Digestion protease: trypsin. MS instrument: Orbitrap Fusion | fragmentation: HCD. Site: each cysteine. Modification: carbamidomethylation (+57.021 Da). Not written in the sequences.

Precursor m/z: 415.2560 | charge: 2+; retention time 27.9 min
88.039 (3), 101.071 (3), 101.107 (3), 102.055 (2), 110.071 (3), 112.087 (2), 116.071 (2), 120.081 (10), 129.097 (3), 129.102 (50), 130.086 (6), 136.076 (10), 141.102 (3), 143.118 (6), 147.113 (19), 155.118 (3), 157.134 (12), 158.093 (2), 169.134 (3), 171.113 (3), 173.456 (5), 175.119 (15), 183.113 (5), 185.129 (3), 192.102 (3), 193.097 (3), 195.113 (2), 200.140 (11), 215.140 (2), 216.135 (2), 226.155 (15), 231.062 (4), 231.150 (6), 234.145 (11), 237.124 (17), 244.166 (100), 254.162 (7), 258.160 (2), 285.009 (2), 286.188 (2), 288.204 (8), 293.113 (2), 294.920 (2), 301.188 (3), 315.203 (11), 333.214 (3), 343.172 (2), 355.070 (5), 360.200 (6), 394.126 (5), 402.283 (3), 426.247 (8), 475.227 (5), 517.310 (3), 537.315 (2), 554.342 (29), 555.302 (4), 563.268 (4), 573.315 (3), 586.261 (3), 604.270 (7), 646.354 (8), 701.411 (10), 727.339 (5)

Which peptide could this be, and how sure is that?
1) KFPRPGK: 95%

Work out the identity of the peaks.
129.102 = y1-H2O, 554.342 = y5, 147.113 = y1, 120.081 = imm. F, 701.411 = y6, 130.086 = y1-NH3, 301.188 = y3, 101.107 = a1, 537.315 = y5-NH3, 112.087 = imm. R-NH3, 258.160 = b2-H2O

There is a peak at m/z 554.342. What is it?
m/z 554.342 is identified as y5, representing the last 5 residues (PRPGK), charge 1+.

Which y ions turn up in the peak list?
y1, y3, y5 and y6.

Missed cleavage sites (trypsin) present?
1 in total, after K1.